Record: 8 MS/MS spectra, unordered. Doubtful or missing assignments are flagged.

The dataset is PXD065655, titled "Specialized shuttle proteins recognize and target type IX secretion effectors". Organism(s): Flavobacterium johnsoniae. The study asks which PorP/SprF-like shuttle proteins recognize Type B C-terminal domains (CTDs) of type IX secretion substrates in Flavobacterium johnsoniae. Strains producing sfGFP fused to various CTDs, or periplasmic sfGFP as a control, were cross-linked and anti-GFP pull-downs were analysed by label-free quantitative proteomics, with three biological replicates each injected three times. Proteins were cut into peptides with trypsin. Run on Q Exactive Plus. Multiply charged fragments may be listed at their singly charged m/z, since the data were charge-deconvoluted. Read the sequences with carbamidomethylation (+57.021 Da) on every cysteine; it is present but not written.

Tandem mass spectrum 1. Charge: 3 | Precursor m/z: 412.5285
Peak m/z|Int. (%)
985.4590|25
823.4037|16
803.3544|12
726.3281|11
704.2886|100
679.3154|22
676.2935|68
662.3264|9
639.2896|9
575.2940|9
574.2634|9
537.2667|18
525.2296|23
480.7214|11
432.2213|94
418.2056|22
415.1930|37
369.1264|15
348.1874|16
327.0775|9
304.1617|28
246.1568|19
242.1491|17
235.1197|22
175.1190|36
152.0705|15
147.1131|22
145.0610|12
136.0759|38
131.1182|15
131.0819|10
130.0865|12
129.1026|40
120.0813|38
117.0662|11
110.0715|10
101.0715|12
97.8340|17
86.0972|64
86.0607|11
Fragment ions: none
First choice: no peptide assigned
Observed mass: 1234.564 Da

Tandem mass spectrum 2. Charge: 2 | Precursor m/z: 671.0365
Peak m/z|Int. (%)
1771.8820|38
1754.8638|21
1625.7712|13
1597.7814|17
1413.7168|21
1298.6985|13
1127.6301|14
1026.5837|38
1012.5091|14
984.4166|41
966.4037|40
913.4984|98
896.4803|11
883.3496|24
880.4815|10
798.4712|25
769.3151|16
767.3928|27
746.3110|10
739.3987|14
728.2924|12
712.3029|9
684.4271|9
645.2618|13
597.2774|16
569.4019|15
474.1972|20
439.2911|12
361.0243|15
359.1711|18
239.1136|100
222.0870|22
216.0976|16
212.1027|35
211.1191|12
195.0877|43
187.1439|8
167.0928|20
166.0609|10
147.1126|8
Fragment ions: none
First choice: unknown
Observed mass: 1340.058 Da

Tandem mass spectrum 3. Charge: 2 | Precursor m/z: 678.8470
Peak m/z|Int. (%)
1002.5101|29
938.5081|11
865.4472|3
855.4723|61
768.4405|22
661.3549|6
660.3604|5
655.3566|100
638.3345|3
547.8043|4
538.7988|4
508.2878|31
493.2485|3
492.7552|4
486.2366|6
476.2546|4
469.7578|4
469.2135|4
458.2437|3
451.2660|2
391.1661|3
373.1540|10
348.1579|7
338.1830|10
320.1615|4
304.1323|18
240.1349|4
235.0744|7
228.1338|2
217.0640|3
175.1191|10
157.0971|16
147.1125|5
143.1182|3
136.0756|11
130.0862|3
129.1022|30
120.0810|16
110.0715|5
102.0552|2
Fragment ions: none
First choice: no peptide assigned
Observed mass: 1355.679 Da

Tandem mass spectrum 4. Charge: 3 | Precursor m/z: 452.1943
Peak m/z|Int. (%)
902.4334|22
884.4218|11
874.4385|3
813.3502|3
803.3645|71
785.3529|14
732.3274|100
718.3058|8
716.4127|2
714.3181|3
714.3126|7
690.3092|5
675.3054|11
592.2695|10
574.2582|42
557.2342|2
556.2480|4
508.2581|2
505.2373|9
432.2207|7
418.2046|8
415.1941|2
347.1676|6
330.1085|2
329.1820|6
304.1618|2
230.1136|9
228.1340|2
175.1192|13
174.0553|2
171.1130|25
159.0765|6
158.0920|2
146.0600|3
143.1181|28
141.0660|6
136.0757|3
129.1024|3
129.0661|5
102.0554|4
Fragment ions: none
First choice: unidentified
Observed mass: 1353.561 Da

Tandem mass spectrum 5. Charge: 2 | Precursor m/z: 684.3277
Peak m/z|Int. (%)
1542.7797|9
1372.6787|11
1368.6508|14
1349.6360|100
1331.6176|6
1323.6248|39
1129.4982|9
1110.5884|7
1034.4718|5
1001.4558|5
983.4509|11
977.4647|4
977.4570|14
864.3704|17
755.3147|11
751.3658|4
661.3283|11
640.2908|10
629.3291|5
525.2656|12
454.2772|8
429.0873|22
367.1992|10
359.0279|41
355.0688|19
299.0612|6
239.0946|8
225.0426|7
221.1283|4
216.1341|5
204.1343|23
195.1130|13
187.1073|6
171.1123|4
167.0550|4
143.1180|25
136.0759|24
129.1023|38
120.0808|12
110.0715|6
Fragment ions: none
First choice: unknown
Observed mass: 1366.641 Da

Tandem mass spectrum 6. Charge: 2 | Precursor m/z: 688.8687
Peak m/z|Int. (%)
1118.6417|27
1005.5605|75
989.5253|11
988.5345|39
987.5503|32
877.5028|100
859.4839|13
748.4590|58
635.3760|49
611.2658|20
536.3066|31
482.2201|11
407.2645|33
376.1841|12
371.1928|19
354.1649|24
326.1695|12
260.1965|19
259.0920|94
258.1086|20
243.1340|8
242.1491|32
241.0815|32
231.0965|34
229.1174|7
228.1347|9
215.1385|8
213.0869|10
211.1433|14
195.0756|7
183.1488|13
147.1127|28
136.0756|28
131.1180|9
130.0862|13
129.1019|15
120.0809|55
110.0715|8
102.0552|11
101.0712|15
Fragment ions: 147.1127 [y_1]; 260.1965 [y_2]; 407.2645 [y_3]; 536.3066 [y_4]; 635.3760 [y_5]; 748.4590 [y_6]; 877.5028 [y_7]; 1005.5605 [y_8]; 1118.6417 [y_9]; 259.0920 [b_2]; 129.1019 [y_1-H2O]; 130.0862 [y_1-NH3]; 859.4839 [y_7-H2O]; 987.5503 [y_8-H2O]; 988.5345 [y_8-NH3]; 241.0815 [b_2-H2O]; 354.1649 [b_3-H2O]; 482.2201 [b_4-H2O]; 611.2658 [b_5-H2O]; 102.0552 [a_1]; 231.0965 [a_2]; 215.1385 [int(EI-CO)]; 229.1174 [int(VE)]; 242.1491 [int(IQ)]; 243.1340 [int(EI)]; 258.1086 [int(QE)]; 371.1928 [int(EIQ)]; 376.1841 [int(VEF)]; 101.0712 [Q immonium]; 120.0809 [F immonium]
First choice: EEIQEIVEFLK
ID confidence: high
Close rivals: none
Formula: C63H101N13O21
Intensity explained: 89%
Protein: ATP-dependent zinc metalloprotease FtsH (ftsH, A0A1J7BSN8)
Observed mass: 1375.723 Da

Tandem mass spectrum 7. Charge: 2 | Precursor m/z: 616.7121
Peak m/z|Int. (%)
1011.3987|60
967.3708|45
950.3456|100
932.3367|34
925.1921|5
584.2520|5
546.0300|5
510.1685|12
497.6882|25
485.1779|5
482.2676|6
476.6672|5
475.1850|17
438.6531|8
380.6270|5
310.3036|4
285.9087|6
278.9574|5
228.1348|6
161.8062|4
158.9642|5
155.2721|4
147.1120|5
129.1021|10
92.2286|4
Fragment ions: none
First choice: no reliable match
Observed mass: 1231.410 Da

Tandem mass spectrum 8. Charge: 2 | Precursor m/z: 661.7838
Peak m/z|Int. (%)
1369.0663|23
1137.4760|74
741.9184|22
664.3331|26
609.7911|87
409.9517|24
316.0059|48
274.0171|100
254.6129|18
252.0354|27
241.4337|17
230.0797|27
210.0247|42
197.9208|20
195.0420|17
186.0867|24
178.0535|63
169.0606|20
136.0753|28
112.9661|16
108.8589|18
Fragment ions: none
First choice: not identified
Observed mass: 1321.553 Da